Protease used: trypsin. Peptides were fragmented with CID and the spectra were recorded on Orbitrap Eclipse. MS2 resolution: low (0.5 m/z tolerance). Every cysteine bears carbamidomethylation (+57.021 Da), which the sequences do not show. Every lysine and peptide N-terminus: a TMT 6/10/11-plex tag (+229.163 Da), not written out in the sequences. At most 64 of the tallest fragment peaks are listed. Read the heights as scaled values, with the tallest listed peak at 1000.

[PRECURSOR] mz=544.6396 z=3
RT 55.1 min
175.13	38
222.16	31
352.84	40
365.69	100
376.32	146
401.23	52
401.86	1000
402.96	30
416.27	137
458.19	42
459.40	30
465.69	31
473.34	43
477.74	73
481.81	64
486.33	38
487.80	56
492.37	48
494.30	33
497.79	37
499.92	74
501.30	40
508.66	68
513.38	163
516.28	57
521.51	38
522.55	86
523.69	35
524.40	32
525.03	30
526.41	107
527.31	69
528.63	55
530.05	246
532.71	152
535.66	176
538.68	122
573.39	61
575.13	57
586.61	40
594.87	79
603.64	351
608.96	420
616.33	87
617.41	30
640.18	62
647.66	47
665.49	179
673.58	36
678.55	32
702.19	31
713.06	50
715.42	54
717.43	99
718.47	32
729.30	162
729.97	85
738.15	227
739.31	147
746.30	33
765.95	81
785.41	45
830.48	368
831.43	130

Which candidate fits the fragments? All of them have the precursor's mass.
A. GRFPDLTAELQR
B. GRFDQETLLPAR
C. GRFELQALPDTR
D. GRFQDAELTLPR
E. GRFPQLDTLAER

Candidate A.

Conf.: 0.99
Assigned peaks: y1 = 175.13, b5²⁺ = 401.86, y3 = 416.27, y8²⁺ = 473.34, prec-H2O³⁺ = 538.68, b3-NH3 = 573.39, b9²⁺ = 608.96, y5 = 616.33, y5 isotope = 617.41, b10²⁺ = 665.49, y11²⁺ = 673.58, y6 = 717.43, y6 isotope = 718.47, b11²⁺ = 729.30, y7 = 830.48, y7 isotope = 831.43